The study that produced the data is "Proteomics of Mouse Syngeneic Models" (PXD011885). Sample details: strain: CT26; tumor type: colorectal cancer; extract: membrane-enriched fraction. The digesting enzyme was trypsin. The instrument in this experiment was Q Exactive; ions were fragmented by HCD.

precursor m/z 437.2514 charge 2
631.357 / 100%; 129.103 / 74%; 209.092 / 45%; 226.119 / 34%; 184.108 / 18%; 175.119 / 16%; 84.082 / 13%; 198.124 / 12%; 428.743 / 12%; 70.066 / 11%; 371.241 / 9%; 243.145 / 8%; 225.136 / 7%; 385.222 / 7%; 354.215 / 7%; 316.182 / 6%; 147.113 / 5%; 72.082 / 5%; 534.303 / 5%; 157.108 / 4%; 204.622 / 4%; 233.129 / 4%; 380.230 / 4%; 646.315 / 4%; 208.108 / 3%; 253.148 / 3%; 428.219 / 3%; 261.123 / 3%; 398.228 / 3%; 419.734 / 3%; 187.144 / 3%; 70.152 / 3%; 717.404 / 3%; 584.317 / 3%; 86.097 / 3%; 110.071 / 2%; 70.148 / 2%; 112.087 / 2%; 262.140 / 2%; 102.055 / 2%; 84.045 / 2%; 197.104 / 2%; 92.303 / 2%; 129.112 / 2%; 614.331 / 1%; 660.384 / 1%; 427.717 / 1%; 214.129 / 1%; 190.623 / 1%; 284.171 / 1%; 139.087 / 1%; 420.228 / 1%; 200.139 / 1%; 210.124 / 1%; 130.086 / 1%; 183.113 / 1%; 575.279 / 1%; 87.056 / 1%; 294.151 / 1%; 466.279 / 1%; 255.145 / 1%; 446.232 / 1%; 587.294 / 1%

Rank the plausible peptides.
{"NKPYPVR": "highly likely"}

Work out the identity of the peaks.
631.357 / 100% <y5>; 129.103 / 74% <n/a>; 209.092 / 45% <n/a>; 226.119 / 34% <b2-NH3>; 184.108 / 18% <n/a>; 175.119 / 16% <y1>; 84.082 / 13% <immonium K-NH3>; 198.124 / 12% <n/a>; 428.743 / 12% <n/a>; 70.066 / 11% <immonium P>; 371.241 / 9% <y3>; 243.145 / 8% <b2>; 225.136 / 7% <b2-H2O>; 385.222 / 7% <n/a>; 354.215 / 7% <y3-NH3>; 316.182 / 6% <y5++>; 147.113 / 5% <n/a>; 72.082 / 5% <immonium V>; 534.303 / 5% <y4>; 157.108 / 4% <y1-H2O>; 204.622 / 4% <n/a>; 233.129 / 4% <internal-PY-CO>; 380.230 / 4% <y6++>; 646.315 / 4% <n/a>; 208.108 / 3% <n/a>; 253.148 / 3% <n/a>; 428.219 / 3% <n/a>; 261.123 / 3% <internal-PY>; 398.228 / 3% <n/a>; 419.734 / 3% <n/a>; 187.144 / 3% <n/a>; 70.152 / 3% <n/a>; 717.404 / 3% <n/a>; 584.317 / 3% <n/a>; 86.097 / 3% <n/a>; 110.071 / 2% <n/a>; 70.148 / 2% <n/a>; 112.087 / 2% <immonium R-NH3>; 262.140 / 2% <n/a>; 102.055 / 2% <n/a>; 84.045 / 2% <n/a>; 197.104 / 2% <n/a>; 92.303 / 2% <n/a>; 129.112 / 2% <immonium R>; 614.331 / 1% <y5-NH3>; 660.384 / 1% <n/a>; 427.717 / 1% <n/a>; 214.129 / 1% <n/a>; 190.623 / 1% <n/a>; 284.171 / 1% <n/a>; 139.087 / 1% <n/a>; 420.228 / 1% <n/a>; 200.139 / 1% <n/a>; 210.124 / 1% <n/a>; 130.086 / 1% <n/a>; 183.113 / 1% <n/a>; 575.279 / 1% <n/a>; 87.056 / 1% <a1>; 294.151 / 1% <n/a>; 466.279 / 1% <n/a>; 255.145 / 1% <n/a>; 446.232 / 1% <n/a>; 587.294 / 1% <n/a>

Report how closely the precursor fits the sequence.
Theory gives m/z 437.2507; the error is then +1.6 ppm.

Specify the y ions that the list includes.
y1, y3, y4, y5 and y6.

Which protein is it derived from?
Protein ERGIC-53 (Lman1, Q9D0F3), residues 204 to 210.

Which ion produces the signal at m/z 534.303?
The ion observed at m/z 534.303 is y4. It represents the last 4 residues (YPVR), charge 1+.